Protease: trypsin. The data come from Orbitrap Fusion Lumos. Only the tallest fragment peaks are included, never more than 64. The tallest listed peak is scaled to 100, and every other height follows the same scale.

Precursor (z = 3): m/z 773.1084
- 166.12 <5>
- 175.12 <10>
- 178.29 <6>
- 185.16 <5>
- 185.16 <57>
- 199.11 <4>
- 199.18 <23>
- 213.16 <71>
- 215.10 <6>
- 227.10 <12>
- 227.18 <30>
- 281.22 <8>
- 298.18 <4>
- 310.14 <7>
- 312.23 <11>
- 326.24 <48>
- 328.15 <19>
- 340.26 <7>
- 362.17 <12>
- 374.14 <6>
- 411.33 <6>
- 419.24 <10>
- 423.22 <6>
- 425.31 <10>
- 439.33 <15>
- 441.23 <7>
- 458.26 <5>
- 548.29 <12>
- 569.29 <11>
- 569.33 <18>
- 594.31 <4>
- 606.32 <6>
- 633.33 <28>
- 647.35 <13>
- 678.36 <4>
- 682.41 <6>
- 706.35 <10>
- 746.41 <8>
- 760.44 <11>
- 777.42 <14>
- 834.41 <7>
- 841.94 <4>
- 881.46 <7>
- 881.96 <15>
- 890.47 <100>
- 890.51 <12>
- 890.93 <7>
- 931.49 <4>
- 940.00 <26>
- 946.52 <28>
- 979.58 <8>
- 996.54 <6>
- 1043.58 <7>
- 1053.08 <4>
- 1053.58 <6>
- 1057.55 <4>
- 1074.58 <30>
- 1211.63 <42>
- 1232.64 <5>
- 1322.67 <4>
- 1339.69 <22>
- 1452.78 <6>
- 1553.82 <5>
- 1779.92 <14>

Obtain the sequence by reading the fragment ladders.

The precursor's neutral mass is 2316.303 Da, given m/z 773.1084 and charge 3+.

y ions read from the C-terminal end; the starting point is water plus a proton (19.018):
y1 175.12: +156.10 = R
y3 419.24: +244.12 = a gap that could be F + P, or L/I + M
y4 548.29: +129.05 = E
y5 647.35: +99.06 = V
y6 760.44: +113.09 = L/I
y7 946.52: +186.08 = W
y8 1074.58: +128.06 = Q
y9 1211.63: +137.05 = H
y10 1339.69: +128.06 = Q
y11 1452.78: +113.09 = L/I
y12 1553.82: +101.04 = T
y14 1779.92: +226.10 = a gap that could be E + P
Between the last y ion and the whole peptide (MH+): 537.39 = an unread stretch

From the N-terminus, the b series, with one proton (1.007) as its origin:
b2 213.16: +212.15 = a gap that could be L/I + V
b3 326.24: +113.08 = L/I
b4 439.33: +113.09 = L/I

Across the two ladders, b 439.33 to the complement of y 1779.92: 99.07 = V

Result: {212.15}LLV{226.10}TLQHQWLVE{244.12}R, incomplete where a mass is shown. L = Leu or Ile.

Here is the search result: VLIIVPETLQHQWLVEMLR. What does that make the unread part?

VL accounts for the 212.15 gap (calc. 212.152).
PE accounts for the 226.10 gap (calc. 226.095).
ML accounts for the 244.12 gap (calc. 244.125).
Peptide mass: 2316.303 Da (calculated).

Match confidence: 0.99
Ion assignments: 175.12 -> y1, 419.24 -> y3, 548.29 -> y4, 647.35 -> y5, 760.44 -> y6, 946.52 -> y7, 1074.58 -> y8, 1211.63 -> y9, 606.32 -> y9^2, 1339.69 -> y10, 1452.78 -> y11, 1553.82 -> y12, 777.42 -> y12^2, 841.94 -> y13^2, 1779.92 -> y14, 890.47 -> y14^2, 940.00 -> y15^2, 996.54 -> y16^2, 1053.08 -> y17^2, 213.16 -> b2, 326.24 -> b3, 439.33 -> b4, 1057.55 -> y8-17, 1322.67 -> y10-17, 881.46 -> y14-18^2, 881.96 -> y14-17^2, 931.49 -> y15-17^2, 185.16 -> a2, 411.33 -> a4, 199.11 -> int. PE-28, 199.18 -> int. LI-28, 227.10 -> int. PE, 227.18 -> int. LI, 310.14 -> int. PET-18, 328.15 -> int. PET, 340.26 -> int. LII, 441.23 -> int. PETL, 569.29 -> int. PETLQ, 706.35 -> int. PETLQH, 1053.58 -> y17^2 iso1